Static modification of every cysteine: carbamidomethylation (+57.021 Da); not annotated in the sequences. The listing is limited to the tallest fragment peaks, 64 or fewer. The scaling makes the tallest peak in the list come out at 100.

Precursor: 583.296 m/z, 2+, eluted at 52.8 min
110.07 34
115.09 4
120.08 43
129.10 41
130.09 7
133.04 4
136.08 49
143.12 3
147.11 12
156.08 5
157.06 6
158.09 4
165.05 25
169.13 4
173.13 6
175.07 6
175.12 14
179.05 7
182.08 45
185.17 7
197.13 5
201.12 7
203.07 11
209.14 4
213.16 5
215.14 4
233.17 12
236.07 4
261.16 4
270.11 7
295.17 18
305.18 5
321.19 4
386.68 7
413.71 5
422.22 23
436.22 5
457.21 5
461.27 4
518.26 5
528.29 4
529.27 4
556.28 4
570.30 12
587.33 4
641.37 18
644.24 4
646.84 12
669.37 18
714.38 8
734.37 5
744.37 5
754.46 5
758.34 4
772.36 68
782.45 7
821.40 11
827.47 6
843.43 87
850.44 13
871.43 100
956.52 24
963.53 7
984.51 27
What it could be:
1. SDIGRENVLY, probability 0.99
Modifications: none; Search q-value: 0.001; Precursor neutral mass: 1164.577 Da; Peptide ends: one end was not made by the enzyme
Fragment annotation:
mz,ion
871.43,b8
843.43,a8
772.36,b7
136.08,Imm-Y
182.08,y1
984.51,b9
956.52,a9
295.17,y2
850.44,y7
203.07,b2
386.68,b7++
963.53,y8
175.07,a2
436.22,b8++
744.37,a7
457.21,int GREN
529.27,b5

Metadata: Protein digestion was performed with trypsin. Acquisition details: instrument Orbitrap Exploris 480, fragmentation HCD.